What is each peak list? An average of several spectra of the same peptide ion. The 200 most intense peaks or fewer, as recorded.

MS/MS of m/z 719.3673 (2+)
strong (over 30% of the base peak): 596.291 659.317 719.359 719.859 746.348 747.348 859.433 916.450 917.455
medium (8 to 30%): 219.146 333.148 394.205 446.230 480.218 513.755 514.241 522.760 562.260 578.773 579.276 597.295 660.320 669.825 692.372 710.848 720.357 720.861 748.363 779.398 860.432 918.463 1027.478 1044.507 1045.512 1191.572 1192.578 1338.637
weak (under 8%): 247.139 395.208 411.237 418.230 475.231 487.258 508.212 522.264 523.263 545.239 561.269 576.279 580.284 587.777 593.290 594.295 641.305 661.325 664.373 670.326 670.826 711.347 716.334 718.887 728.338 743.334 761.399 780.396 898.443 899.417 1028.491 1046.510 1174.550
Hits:
#1 VFFQGISPSHYR | 99%
PTMs: none; Elemental formula: C68H96N18O17; Monoisotopic mass: 1436.7201 Da; Backbone bonds with an ion: 9 of 11
Assigned peaks:
y8: 916.450
y6: 746.348
precursor²⁺: 719.359
y5: 659.317
y8 M+1: 917.455
precursor²⁺ M+1: 719.859
y6 M+1: 747.348
y10²⁺: 596.291
y7: 859.433
y5 M+1: 660.320
y9: 1044.507
y10: 1191.572
y7 M+1: 860.432
y9 M+1: 1045.512
precursor²⁺ M+2: 720.357
b5: 579.276
y8 M+2: 918.463
y9-NH3²⁺: 514.241
a2: 219.146
y9-H2O²⁺: 513.755
y11²⁺: 669.825
y10 M+1: 1192.578
y4: 562.260
y6 M+2: 748.363
b6: 692.372
b3: 394.205
int. FQGI: 446.230
precursor²⁺ M+3: 720.861
y9²⁺: 522.760
y9-NH3: 1027.478
b7: 779.398
int. FQG: 333.148
int. FFQG: 480.218
precursor-NH3²⁺: 710.848
y11: 1338.637
b2: 247.139
a6: 664.373
y9 M+2: 1046.510
y9²⁺ M+1: 523.263
b5 M+1: 580.284
y11²⁺ M+1: 670.326
y11²⁺ M+2: 670.826
y9-NH3 M+1: 1028.491
y4-NH3: 545.239
precursor-NH3²⁺ M+1: 711.347
y8-H2O: 898.443
b3 M+1: 395.208
b4: 522.264
y10-NH3²⁺: 587.777
y3: 475.231
y5 M+2: 661.325
y10-NH3: 1174.550
b5-H2O: 561.269
y8-NH3: 899.417
b7 M+1: 780.396
y6-H2O: 728.338
y5-H2O: 641.305

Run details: Species sampled: Zea mays. Fragmentation was carried out by CID.